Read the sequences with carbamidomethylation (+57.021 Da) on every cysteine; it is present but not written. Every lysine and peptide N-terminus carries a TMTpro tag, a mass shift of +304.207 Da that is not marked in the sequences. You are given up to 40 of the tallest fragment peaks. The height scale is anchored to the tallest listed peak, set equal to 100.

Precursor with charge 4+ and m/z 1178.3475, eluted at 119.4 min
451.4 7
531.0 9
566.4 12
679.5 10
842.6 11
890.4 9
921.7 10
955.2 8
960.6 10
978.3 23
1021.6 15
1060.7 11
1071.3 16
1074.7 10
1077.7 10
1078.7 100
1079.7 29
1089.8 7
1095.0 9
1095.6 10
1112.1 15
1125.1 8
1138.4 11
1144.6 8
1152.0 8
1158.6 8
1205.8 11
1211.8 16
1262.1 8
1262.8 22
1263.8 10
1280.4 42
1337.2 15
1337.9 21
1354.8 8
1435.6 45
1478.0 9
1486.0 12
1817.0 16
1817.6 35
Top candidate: TPQNFSVPSPGPLNTPVNPSSVM[Oxidation]SPAGSSQAEEQQYLDK
How sure: 0.90
Runners-up: none found
Theoretical neutral mass: 4709.3416 Da | Bonds covered: 15 of 38 | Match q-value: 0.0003 | Organism: Homo sapiens | Residues the ladder does not order: T1-V7, P8-S9, P10-N14, P16-V17, P25-Q35
Assignments:
451.4 7 y1
531.0 9 ?
566.4 12 y2
679.5 10 y3
842.6 11 y4
890.4 9 ?
921.7 10 b15++
955.2 8 ?
960.6 10 ?
978.3 23 y15++
1021.6 15 y16++
1060.7 11 b7-H2O
1071.3 16 ?
1074.7 10 ?
1077.7 10 ?
1078.7 100 b7
1079.7 29 b7 iso1
1089.8 7 ?
1095.0 9 ?
1095.6 10 ?
1112.1 15 ?
1125.1 8 b19++
1138.4 11 ?
1144.6 8 y18++
1152.0 8 ?
1158.6 8 ?
1205.8 11 ?
1211.8 16 ?
1262.1 8 b22++
1262.8 22 b9
1263.8 10 b9 iso1
1280.4 42 y21++
1337.2 15 y22++
1337.9 21 ?
1354.8 8 ?
1435.6 45 y24++
1478.0 9 ?
1486.0 12 y25++
1817.0 16 y32++
1817.6 35 ?

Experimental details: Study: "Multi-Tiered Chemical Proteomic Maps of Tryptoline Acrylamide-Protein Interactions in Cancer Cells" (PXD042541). The sample was sourced from Homo sapiens. Enzymatic digestion was performed using trypsin. Fragmented using CID. MS2 resolution: low (0.5 m/z tolerance).